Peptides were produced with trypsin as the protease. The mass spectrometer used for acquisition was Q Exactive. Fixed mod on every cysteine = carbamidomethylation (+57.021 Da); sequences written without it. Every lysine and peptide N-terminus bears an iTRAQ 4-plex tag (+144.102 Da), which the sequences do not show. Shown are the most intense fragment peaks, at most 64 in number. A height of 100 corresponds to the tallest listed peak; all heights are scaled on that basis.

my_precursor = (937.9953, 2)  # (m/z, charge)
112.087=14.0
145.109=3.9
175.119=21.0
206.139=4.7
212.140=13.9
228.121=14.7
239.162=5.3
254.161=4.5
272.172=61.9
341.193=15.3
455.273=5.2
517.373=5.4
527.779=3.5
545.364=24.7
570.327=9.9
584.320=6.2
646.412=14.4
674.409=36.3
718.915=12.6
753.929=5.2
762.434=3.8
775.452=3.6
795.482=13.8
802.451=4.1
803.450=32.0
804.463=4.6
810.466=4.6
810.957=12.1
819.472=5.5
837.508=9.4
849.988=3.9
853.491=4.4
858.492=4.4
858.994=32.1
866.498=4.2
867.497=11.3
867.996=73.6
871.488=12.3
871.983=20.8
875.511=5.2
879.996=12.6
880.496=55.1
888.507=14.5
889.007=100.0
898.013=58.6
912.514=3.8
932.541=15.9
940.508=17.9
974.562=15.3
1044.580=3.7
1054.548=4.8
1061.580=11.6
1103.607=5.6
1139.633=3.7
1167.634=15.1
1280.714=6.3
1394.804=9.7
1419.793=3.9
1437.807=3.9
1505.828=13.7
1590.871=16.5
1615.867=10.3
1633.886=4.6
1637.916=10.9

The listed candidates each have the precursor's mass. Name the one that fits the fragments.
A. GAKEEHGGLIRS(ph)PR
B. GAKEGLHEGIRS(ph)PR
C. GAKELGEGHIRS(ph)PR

Answer A: GAKEEHGGLIRS(ph)PR.

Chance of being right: 0.99
Ions assigned:
* 889.007 = precursor-H3PO4++
* 272.172 = y(2)
* 674.409 = b(4)
* 803.450 = b(5)
* 545.364 = b(3)
* 175.119 = y(1)
* 940.508 = b(6)
* 974.562 = y(9)-H3PO4
* 341.193 = y(3)-H3PO4
* 1167.634 = b(9)
* 646.412 = a(4)
* 112.087 = imm(R-NH3)
* 1505.828 = b(12)-H3PO4
* 718.915 = b(11)++
* 837.508 = y(8)-H3PO4
* 1280.714 = b(10)
* 584.320 = b(9)++
* 1103.607 = y(10)-H3PO4
* 517.373 = a(3)
* 1054.548 = b(8)
* 254.161 = y(2)-H2O
* 145.109 = whole tag
* 1419.793 = b(11)-NH3
* 912.514 = a(6)
* 1139.633 = a(9)
* 775.452 = a(5)
* 527.779 = b(8)++